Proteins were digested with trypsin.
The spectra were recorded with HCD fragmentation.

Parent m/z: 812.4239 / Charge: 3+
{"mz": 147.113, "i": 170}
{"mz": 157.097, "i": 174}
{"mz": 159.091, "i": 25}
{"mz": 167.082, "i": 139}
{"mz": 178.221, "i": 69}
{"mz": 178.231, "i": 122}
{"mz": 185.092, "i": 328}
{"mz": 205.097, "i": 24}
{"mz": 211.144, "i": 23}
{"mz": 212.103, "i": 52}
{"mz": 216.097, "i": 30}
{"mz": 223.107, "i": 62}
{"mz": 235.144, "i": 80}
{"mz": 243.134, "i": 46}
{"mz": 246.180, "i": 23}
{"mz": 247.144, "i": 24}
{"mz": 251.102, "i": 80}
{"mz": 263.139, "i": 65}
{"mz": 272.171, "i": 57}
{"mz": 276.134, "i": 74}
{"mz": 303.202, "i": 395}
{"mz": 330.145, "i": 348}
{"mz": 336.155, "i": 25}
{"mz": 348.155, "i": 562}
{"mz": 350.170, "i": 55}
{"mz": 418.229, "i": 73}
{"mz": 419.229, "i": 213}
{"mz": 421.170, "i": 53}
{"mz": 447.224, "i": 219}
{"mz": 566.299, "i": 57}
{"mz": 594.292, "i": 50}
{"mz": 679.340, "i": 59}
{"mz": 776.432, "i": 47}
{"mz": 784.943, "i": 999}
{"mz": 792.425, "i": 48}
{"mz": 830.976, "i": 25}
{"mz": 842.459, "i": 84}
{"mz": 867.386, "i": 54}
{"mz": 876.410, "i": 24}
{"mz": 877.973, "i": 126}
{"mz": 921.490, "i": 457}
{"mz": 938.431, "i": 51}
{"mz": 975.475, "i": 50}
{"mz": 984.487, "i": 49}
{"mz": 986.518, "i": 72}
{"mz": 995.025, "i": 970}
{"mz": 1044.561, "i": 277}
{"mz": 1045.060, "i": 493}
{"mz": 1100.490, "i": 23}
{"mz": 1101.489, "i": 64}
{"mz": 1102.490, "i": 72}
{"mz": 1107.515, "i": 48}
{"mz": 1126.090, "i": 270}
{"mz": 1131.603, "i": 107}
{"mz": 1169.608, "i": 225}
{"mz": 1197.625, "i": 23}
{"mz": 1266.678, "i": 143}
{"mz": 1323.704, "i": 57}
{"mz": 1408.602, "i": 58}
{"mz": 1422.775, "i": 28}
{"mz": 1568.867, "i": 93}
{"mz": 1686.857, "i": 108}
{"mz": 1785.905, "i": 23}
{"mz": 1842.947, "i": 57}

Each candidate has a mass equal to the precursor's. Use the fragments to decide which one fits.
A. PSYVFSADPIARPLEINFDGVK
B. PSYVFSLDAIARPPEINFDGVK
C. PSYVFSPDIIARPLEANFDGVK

Option A. b and y ions with a match: 21 for A, 16 for B and 15 for C.

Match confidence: very strong
Interpreted peaks: 147.113: y1 | 157.097: a2 | 167.082: b2-H2O | 185.092: b2 | 211.144: int PI | 223.107: int SY-CO | 235.144: int YV-CO | 243.134: int LE | 246.180: y2 | 247.144: int VF | 251.102: int SY | 263.139: int YV | 303.202: y3 | 330.145: b3-H2O | 348.155: b3 | 350.170: int SYV | 418.229: y4 | 419.229: a4 | 421.170: int FSAD | 447.224: b4 | 566.299: a5 | 594.292: b5 | 679.340: y6 | 776.432: y14-NH3(2+) | 784.943: y14(2+) | 792.425: y7 | 842.459: y15(2+) | 867.386: b8 | 877.973: y16(2+) | 921.490: y17(2+) | 986.518: y18-NH3(2+) | 995.025: y18(2+) | 1044.561: y19(2+) | 1045.060: y19(2+) M+1 | 1126.090: y20(2+) | 1131.603: y10 | 1169.608: y21(2+) | 1568.867: y14